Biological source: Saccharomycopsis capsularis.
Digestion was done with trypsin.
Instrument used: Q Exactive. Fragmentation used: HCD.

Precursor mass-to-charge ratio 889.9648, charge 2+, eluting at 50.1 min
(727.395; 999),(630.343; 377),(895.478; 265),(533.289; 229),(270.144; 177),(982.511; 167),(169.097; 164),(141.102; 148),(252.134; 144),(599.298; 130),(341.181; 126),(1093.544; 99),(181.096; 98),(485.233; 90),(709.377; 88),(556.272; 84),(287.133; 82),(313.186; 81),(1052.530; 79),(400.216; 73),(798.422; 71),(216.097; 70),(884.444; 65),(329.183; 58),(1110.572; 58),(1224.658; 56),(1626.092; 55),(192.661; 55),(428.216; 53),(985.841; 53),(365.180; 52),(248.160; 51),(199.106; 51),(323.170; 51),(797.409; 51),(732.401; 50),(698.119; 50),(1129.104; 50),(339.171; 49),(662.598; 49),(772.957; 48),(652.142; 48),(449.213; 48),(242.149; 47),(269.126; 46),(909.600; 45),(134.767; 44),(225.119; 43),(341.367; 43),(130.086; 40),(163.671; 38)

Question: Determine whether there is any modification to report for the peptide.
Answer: None.

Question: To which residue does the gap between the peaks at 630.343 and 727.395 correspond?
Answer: The distance between the peaks is 97.052, which fits the residue mass of proline (P), 97.053.

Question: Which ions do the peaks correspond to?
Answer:
727.395	y7
630.343	y6
895.478	y9
533.289	y5
270.144	b3
982.511	y10
169.097	b2
141.102	a2
252.134	b3-18
341.181	b4
1093.544	y11-17
181.096	internal PT-18
485.233	internal PTASQ
709.377	y7-18
556.272	b6
287.133	internal ASQ
313.186	a4
1052.530	b11
400.216	a5
798.422	y8
216.097	internal SQ
884.444	b9
329.183	internal SQL
1110.572	y11
428.216	b5
248.160	y2
199.106	internal PT
323.170	b4-18
797.409	b8
242.149	a3
269.126	internal ASQ-18
130.086	y1-17

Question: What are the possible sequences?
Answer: APTASQLQSPAPPPSTTK [99%]